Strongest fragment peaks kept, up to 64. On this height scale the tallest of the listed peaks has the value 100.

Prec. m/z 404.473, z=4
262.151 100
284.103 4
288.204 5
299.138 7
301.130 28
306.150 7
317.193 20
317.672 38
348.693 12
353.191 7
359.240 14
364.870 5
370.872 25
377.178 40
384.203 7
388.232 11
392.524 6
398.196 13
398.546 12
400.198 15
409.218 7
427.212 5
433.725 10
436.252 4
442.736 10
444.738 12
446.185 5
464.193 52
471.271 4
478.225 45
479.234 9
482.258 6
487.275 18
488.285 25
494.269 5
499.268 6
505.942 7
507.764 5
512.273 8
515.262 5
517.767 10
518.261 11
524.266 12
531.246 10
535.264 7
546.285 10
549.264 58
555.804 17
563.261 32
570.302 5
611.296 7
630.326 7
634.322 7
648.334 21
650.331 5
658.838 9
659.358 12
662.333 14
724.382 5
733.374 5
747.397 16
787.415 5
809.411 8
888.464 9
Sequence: VAKSGANVTQLHYAR (high, 90%)
Monoisotopic mass: 1613.8638 Da
Intensity explained: 9%
Bonds covered: 9 of 14
Taxon: Myxococcus xanthus
Matched peaks:
y3: 409.22
y7++: 444.74
y13+++: 482.26
y8++: 494.27
y14+++: 505.94
y4: 546.29
y12-NH3++: 650.33
y12++: 658.84
y5: 659.36
y6: 787.42
y7: 888.46

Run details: The sample under study is from Myxococcus xanthus DK 1622. Recorded for this sample: strain: DK1622 background; material: cells. Proteins were cut into peptides with trypsin. Recorded with HCD fragmentation (instrument: Orbitrap Exploris 480).